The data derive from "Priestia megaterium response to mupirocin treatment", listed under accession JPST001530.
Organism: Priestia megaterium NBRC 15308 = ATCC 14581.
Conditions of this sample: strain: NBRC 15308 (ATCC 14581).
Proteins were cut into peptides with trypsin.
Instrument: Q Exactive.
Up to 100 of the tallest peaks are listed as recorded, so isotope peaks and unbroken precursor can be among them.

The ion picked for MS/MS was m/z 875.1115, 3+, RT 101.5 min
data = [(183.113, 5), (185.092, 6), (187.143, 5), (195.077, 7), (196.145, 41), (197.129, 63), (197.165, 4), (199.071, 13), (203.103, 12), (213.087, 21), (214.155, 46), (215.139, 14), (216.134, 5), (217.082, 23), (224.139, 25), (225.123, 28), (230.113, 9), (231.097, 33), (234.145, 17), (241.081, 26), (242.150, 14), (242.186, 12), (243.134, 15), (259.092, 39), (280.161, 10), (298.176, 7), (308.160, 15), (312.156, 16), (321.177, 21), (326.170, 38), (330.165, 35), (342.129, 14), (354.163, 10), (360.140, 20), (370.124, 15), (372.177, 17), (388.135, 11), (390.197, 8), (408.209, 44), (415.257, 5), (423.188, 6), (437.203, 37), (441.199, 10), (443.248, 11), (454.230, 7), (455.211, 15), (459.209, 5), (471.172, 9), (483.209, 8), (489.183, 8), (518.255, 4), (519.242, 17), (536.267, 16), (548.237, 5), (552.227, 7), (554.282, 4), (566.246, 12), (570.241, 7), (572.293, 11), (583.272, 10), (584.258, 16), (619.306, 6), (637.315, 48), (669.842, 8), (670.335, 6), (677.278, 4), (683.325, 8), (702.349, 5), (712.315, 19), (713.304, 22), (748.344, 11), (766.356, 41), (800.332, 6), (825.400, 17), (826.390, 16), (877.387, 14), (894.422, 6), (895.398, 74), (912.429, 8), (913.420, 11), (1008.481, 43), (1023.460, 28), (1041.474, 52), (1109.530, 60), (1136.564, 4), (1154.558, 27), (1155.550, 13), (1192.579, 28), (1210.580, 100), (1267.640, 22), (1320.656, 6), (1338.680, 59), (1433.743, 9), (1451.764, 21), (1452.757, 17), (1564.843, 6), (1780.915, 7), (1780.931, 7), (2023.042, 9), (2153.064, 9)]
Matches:
* QLTEEELSEIIKTTIEETQSSSK (99%)
Formula: C110H187N27O46 | Calculated mass: 2622.3124 Da | Precursor error: +0.1 ppm | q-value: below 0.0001 | Source protein: GatB/YqeY domain-containing protein (BG04_1551, A0A0B6AIX5) | Organism: Priestia megaterium | Measured neutral mass: 2622.313 Da | Residues whose order the peaks leave open: Q1-L2, T3-E5, E6-L7, S8-E9, S22-K23
Fragment annotation:
* 185.092 = internal TT-H2O
* 187.143 = internal LT-CO
* 197.129 = internal LT-H2O
* 199.071 = internal SE-H2O
* 203.103 = internal TT
* 213.087 = internal TE-H2O
* 214.155 = a2
* 215.139 = internal LT
* 216.134 = y2-H2O
* 217.082 = internal SE
* 224.139 = b2-H2O
* 225.123 = b2-NH3
* 230.113 = internal TQ
* 231.097 = internal TE
* 234.145 = y2
* 241.081 = internal EE-H2O
* 242.150 = b2
* 242.186 = internal IK
* 243.134 = internal EL
* 259.092 = internal EE
* 312.156 = internal ELS-H2O
* 321.177 = y3
* 326.170 = b3-NH3
* 330.165 = internal ELS
* 342.129 = internal TEE-H2O
* 360.140 = internal TEE
* 370.124 = internal EEE-H2O
* 372.177 = internal EEL
* 388.135 = internal EEE
* 390.197 = y4-H2O
* 408.209 = y4
* 443.248 = internal LSEI
* 454.230 = b4-H2O
* 455.211 = b4-NH3
* 459.209 = internal EELS
* 489.183 = internal TEEE
* 518.255 = y5-H2O
* 519.242 = y5-NH3
* 536.267 = y5
* 583.272 = b5-H2O
* 584.258 = b5-NH3
* 619.306 = y6-H2O
* 637.315 = y6
* 669.842 = y12^2
* 712.315 = b6-H2O
* 713.304 = b6-NH3
* 748.344 = y7-H2O
* 766.356 = y7
* 825.400 = b7-H2O
* 826.390 = b7-NH3
* 877.387 = y8-H2O
* 895.398 = y8
* 912.429 = b8-H2O
* 913.420 = b8-NH3
* 1008.481 = y9
* 1041.474 = b9-H2O
* 1109.530 = y10
* 1154.558 = b10-H2O
* 1192.579 = y11-H2O
* 1210.580 = y11
* 1267.640 = b11-H2O
* 1320.656 = y12-H2O
* 1338.680 = y12
* 1433.743 = y13-H2O
* 1451.764 = y13
* 1452.757 = y13 M+1
* 1564.843 = y14
* 1780.915 = y16
* 2023.042 = y18